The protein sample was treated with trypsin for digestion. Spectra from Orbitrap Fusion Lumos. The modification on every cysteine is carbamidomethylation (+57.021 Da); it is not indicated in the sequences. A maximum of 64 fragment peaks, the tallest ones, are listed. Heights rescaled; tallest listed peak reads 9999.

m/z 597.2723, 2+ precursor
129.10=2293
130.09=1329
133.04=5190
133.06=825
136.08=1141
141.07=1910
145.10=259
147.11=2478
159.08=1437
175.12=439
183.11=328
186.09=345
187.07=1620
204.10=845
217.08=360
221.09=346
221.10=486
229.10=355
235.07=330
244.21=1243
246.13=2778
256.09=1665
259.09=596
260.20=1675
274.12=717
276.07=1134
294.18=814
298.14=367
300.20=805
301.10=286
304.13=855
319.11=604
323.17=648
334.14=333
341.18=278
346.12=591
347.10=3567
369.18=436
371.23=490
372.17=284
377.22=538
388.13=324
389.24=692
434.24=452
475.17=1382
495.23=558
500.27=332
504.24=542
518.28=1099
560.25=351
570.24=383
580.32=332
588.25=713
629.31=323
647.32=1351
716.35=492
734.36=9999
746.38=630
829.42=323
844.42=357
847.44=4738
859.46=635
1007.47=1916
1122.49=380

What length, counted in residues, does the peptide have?
10 residues.

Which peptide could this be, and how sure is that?
ADCLSEEELK (confident, 99%)

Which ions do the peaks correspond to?
y1-18 = 129.10; y1-17 = 130.09; imm. C(cam) = 133.04; y1 = 147.11; a2 = 159.08; b2 = 187.07; internal SE = 217.08; internal CL-28 = 246.13; internal EE = 259.09; y2 = 260.20; internal CL = 274.12; internal DC = 276.07; a3 = 319.11; internal SEE = 346.12; b3 = 347.10; y3-18 = 371.23; internal EEL = 372.17; internal EEE = 388.13; y3 = 389.24; internal SEEE = 475.17; y8-18^2 = 495.23; y4-18 = 500.27; y8^2 = 504.24; y4 = 518.28; y5-18 = 629.31; y5 = 647.32; y6-18 = 716.35; y6 = 734.36; y7-18 = 829.42; y7 = 847.44; y8 = 1007.47; y9 = 1122.49

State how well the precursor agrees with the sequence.
That is an error of +1.6 ppm, since the calculated m/z is 597.2714.